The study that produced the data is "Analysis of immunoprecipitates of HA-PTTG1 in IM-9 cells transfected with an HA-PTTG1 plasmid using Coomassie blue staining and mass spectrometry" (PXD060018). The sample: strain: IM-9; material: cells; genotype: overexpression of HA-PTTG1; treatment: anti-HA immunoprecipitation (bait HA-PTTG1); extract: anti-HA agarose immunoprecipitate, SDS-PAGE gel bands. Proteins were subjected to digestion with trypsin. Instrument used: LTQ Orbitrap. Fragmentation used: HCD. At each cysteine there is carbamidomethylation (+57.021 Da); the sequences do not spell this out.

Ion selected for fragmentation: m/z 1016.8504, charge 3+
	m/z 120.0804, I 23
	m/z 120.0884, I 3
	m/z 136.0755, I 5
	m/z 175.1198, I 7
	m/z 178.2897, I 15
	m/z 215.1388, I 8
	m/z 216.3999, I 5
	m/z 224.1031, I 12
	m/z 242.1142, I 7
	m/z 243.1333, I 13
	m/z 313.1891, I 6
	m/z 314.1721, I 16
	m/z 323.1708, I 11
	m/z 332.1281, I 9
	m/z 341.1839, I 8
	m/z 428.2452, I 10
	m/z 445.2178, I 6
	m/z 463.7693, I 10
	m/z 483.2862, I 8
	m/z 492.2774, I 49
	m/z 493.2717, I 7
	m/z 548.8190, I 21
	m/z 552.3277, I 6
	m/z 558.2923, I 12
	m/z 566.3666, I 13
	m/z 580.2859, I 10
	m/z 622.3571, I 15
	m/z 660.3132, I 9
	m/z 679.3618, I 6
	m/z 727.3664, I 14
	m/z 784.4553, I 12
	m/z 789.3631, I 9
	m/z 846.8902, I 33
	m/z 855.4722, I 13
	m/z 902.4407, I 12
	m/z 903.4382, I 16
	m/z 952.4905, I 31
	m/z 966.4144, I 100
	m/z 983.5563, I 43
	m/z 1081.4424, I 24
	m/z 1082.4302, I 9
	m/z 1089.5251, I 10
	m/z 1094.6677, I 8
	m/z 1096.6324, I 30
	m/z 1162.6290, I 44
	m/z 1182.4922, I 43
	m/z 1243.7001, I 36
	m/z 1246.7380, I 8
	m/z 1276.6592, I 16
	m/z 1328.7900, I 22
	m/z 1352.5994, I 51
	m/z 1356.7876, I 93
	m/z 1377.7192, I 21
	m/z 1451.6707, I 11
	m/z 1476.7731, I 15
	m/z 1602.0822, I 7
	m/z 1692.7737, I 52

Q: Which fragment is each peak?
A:
120.08 → immonium F
175.12 → y1
215.14 → internal IT
224.10 → internal PGS-H2O
242.11 → internal PGS
313.19 → internal LAAG
341.18 → internal PGSV
428.25 → b7++
463.77 → b8++
492.28 → b9++
548.82 → b10++
558.29 → b4
580.29 → y5
622.36 → b11++
784.46 → b6
789.36 → y15-H2O++
846.89 → y16++
903.44 → y17++
966.41 → y8
983.56 → b9
1081.44 → y9
1096.63 → b10
1182.49 → y10
1243.70 → b11
1328.79 → a12
1352.60 → y12
1356.79 → b12
1451.67 → y13
1692.77 → y16

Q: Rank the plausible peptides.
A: {"RCLQILAAGLFLPGSVGITDPCESGNFR": "confident, 99%"}

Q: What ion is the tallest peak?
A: m/z 966.4144 is due to y8, that is, the last 8 residues (PCESGNFR), charge 1+.

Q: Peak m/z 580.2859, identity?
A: Assignment for m/z 580.2859: y5, i.e. the last 5 residues (SGNFR), charge 1+.